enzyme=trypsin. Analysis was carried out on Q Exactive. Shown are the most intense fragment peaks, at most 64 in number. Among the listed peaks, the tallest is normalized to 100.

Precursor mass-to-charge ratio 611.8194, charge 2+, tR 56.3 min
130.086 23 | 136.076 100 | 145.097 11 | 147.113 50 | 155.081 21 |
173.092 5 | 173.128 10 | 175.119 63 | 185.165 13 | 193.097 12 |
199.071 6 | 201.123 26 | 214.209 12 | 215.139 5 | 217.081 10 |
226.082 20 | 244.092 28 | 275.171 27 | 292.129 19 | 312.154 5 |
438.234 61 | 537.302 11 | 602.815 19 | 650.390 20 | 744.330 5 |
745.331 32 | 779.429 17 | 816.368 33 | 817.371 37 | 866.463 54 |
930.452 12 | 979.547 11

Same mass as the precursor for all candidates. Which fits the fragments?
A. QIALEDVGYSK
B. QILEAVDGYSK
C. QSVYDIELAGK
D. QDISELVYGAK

The answer is D, QDISELVYGAK. b and y ions matched to peaks: 1 for A, 1 for B, 2 for C and 9 for D.

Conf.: 99%
Labelled peaks: y1-17 = 130.086; imm(Y) = 136.076; y1 = 147.113; int SE-18 = 199.071; y2-17 = 201.123; int SE = 217.081; b2-18 = 226.082; b2 = 244.092; y3 = 275.171; int YGA = 292.129; y4 = 438.234; y5 = 537.302; prec-18^2+ = 602.815; y6 = 650.390; y7 = 779.429; y8 = 866.463; b8-18 = 930.452; y9 = 979.547